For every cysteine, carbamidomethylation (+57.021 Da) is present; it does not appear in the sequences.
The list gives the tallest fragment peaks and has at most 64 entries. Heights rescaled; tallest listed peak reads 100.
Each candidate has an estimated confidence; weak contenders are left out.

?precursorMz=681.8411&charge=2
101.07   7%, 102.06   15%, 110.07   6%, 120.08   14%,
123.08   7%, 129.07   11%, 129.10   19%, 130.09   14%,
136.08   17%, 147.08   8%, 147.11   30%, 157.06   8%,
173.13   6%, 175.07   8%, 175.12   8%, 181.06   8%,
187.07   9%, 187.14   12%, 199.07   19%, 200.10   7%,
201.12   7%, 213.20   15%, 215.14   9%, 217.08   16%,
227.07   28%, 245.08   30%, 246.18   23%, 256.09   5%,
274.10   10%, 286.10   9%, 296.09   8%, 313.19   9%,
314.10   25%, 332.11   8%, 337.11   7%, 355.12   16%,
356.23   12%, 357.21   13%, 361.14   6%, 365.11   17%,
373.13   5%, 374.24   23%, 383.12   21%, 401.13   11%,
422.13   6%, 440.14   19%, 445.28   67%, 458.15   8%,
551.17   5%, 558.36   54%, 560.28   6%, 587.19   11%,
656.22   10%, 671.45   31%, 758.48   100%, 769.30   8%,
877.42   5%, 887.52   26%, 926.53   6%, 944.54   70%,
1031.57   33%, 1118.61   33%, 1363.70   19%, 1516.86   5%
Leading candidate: EDSSGESLLAQVK - confident
Modified residues: none
Formula: C56H95N15O24
Calculated mass: 1361.6674 Da
Precursor error: +0.2 ppm
Measured neutral mass: 1361.668 Da
Order not fixed by the main ion series: E1-D2
Fragment ions:
101.07   7% (imm Q), 102.06   15% (a1), 110.07   6% (?), 120.08   14% (?),
123.08   7% (?), 129.07   11% (?), 129.10   19% (y1-H2O), 130.09   14% (y1-NH3),
136.08   17% (?), 147.08   8% (internal-SS-CO), 147.11   30% (y1), 157.06   8% (internal-SS-H2O),
173.13   6% (internal-SL-CO), 175.07   8% (internal-SS), 175.12   8% (?), 181.06   8% (?),
187.07   9% (internal-GE), 187.14   12% (?), 199.07   19% (?), 200.10   7% (internal-AQ),
201.12   7% (internal-SL), 213.20   15% (?), 215.14   9% (?), 217.08   16% (a2),
227.07   28% (b2-H2O), 245.08   30% (b2), 246.18   23% (y2), 256.09   5% (internal-SGE-H2O),
274.10   10% (internal-SGE), 286.10   9% (?), 296.09   8% (?), 313.19   9% (internal-LAQ),
314.10   25% (b3-H2O), 332.11   8% (b3), 337.11   7% (?), 355.12   16% (?),
356.23   12% (y3-H2O), 357.21   13% (y3-NH3), 361.14   6% (internal-SSGE), 365.11   17% (?),
373.13   5% (?), 374.24   23% (y3), 383.12   21% (?), 401.13   11% (b4-H2O),
422.13   6% (?), 440.14   19% (?), 445.28   67% (y4), 458.15   8% (b5-H2O),
551.17   5% (?), 558.36   54% (y5), 560.28   6% (?), 587.19   11% (b6-H2O),
656.22   10% (?), 671.45   31% (y6), 758.48   100% (y7), 769.30   8% (?),
877.42   5% (?), 887.52   26% (y8), 926.53   6% (y9-H2O), 944.54   70% (y9),
1031.57   33% (y10), 1118.61   33% (y11), 1363.70   19% (?), 1516.86   5% (?)

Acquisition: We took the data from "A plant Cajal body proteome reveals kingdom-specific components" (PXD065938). The specimen is from Nicotiana benthamiana. The sample: material: leaf; extract: streptavidin-enriched biotinylated proteins; treatment: biotin labelling; method: Q Exactive HF, top7; pooled peak list. The sample was digested using trypsin. These are deconvoluted peaks, so an ion of higher charge, the precursor included, can appear at its 1+ m/z.